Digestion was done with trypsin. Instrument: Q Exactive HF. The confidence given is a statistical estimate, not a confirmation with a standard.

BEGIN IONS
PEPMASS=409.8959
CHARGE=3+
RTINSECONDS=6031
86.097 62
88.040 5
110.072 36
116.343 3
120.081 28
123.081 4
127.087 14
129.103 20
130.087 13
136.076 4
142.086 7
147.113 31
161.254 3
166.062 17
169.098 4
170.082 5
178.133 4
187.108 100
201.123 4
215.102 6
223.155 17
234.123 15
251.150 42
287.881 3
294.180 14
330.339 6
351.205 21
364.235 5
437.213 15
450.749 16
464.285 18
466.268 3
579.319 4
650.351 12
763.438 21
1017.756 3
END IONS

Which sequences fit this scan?
DVLHLADLGFK
ID confidence: 99%

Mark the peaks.
  86.097 L/I immonium
  88.040 a1
  110.072 H immonium
  120.081 F immonium
  129.103 y1-18
  130.087 y1-17
  147.113 y1
  187.108 a2
  215.102 b2
  223.155 int(LH-28)
  251.150 int(LH)
  294.180 y2
  351.205 y3
  364.235 int(LHL)
  437.213 int(HLAD)
  450.749 y8^2
  464.285 y4
  579.319 y5
  650.351 y6
  763.438 y7

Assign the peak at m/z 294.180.
The peak at m/z 294.180 is y2: the last 2 residues (FK), charge 1+.

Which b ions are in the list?
b2.

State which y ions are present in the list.
y1, y2, y3, y4, y5, y6, y7 and y8.

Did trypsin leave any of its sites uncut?
None present.